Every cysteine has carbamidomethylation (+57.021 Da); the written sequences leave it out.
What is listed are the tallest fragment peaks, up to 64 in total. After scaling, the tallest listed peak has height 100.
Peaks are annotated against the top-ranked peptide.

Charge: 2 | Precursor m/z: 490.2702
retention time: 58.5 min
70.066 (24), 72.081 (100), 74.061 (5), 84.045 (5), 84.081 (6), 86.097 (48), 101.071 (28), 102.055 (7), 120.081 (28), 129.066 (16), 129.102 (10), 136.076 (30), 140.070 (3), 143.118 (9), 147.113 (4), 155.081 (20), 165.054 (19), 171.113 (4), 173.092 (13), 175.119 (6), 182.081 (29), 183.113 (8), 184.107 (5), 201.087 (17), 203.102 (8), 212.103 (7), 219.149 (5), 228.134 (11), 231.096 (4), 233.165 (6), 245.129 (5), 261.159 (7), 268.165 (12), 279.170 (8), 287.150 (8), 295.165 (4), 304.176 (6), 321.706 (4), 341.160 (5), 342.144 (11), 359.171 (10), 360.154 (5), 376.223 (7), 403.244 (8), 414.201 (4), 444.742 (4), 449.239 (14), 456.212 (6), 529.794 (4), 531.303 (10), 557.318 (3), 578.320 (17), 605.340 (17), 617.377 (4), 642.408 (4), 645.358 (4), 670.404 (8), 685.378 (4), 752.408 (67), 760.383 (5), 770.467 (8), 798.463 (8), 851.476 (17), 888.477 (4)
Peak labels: imm. P = 70.066, imm. V = 72.081, imm. L/I = 86.097, a2 = 101.071, imm. F = 120.081, b2 = 129.066, imm. Y = 136.076, internal AV-CO = 143.118, internal PG = 155.081, internal AV = 171.113, y1 = 182.081, b3 = 228.134, internal PGL = 268.165, y2 = 295.165, internal FR = 304.176, internal VFR = 403.244, y4 = 449.239, b5 = 531.303, y5 = 605.340, b7 = 685.378, y6 = 752.408, a8 = 770.467, b8 = 798.463, y7 = 851.476
Ranking:
- GAVFRPGLY (confidence 99%)
Mods: none; Formula: C47H70N12O11; Monoisotopic mass: 978.5287 Da; Error: -2.9 ppm; Explained intensity: 66%; Neutral mass: 978.526 Da; Stretches of unproven order: G1-A2, P6-G7

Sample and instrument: Taxonomy: Segatella baroniae B14. Proteins were proteolysed with trypsin. The spectra come from Q Exactive HF, and fragmentation was by HCD.